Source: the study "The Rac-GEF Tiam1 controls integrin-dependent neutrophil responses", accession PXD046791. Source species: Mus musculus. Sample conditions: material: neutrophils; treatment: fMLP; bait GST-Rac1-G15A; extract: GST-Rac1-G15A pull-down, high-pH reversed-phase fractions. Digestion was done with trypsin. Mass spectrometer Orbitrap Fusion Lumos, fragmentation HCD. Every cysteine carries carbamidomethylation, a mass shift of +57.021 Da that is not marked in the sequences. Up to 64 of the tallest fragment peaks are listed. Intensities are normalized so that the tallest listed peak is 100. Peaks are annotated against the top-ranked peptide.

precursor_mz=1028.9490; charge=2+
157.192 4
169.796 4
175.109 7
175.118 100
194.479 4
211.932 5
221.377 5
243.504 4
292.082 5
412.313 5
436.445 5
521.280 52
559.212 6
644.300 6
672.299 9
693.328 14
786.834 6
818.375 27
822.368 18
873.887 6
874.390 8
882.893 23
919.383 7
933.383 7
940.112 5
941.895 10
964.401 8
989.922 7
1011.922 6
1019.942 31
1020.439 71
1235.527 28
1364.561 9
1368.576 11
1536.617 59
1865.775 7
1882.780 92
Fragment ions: y(1) at 175.118, y(3) at 521.280, b(4) at 559.212, a(5) at 644.300, b(5) at 672.299, y(5) at 693.328, y(12)^2 at 818.375, y(6) at 822.368, y(13)-H2O^2 at 873.887, y(13)-NH3^2 at 874.390, y(13)^2 at 882.893, y(7)-H2O at 919.383, b(14)-NH3^2 at 933.383, b(14)^2 at 941.895, b(7) at 964.401, precursor-H2O^2 at 1019.942, precursor-NH3^2 at 1020.439, b(9) at 1235.527, b(10) at 1364.561, y(10)-NH3 at 1368.576, b(12) at 1536.617, b(14) at 1882.780
Possible identities: {"YEEHLYERDEGDKW(diox)R": "85%"}
Mods: dioxidation on W14; Theoretical neutral mass: 2055.8922 Da; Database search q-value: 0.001; From protein: Glutathione S-transferase class-mu 26 kDa isozyme (P08515); Position in protein: 28-42; Organism: Schistosoma japonicum; Observed mass: 2055.883 Da